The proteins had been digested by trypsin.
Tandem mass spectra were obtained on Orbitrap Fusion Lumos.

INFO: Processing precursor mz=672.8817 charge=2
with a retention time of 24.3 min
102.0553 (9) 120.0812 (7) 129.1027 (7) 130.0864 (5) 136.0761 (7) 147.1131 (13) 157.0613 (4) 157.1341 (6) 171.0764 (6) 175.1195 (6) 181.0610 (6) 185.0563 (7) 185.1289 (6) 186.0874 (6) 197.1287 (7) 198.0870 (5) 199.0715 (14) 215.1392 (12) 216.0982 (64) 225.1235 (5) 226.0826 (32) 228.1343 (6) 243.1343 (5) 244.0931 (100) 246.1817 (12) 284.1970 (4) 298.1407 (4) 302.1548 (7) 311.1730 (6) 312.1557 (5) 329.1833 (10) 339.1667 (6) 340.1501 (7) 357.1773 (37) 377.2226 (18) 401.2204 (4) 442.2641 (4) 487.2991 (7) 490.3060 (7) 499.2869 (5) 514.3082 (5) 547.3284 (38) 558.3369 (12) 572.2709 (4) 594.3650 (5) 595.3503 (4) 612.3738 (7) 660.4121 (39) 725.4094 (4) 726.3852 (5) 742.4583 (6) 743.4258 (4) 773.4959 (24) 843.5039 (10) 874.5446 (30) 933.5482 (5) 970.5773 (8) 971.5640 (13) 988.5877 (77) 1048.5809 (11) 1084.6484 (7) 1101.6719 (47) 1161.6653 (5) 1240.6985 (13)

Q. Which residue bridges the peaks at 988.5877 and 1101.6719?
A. The spacing of 113.0842 matches leucine or isoleucine (L/I), whose residue mass is 113.0841.

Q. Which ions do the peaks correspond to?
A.
147.1131  y1 +K
246.1817  y2 +V
377.2226  y3 +M
490.3060  y4 +L
547.3284  y5 +G
660.4121  y6 +L
773.4959  y7 +L
874.5446  y8 +T
988.5877  y9 +N
1101.6719  y10 +I
244.0931  b2 +NE
357.1773  b3 +I
572.2709  b5 +NT
129.1027  y1-18
130.0864  y1-17
970.5773  y9-18
971.5640  y9-17
1084.6484  y10-17
226.0826  b2-18
339.1667  b3-18
340.1501  b3-17
216.0982  a2
329.1833  a3
197.1287  internal TL-18
215.1392  internal TL
225.1235  internal EI-18
228.1343  internal IN
243.1343  internal EI
284.1970  internal LLG
302.1548  internal GLM
401.2204  internal GLMV
442.2641  internal INTL
102.0553  imm. E

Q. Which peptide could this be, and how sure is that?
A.
1. NEINTLLGLMVK | 0.99

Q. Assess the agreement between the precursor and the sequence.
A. Against the calculated m/z of 672.8814, the error is +0.4 ppm.

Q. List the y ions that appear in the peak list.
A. y1, y2, y3, y4, y5, y6, y7, y8, y9 and y10.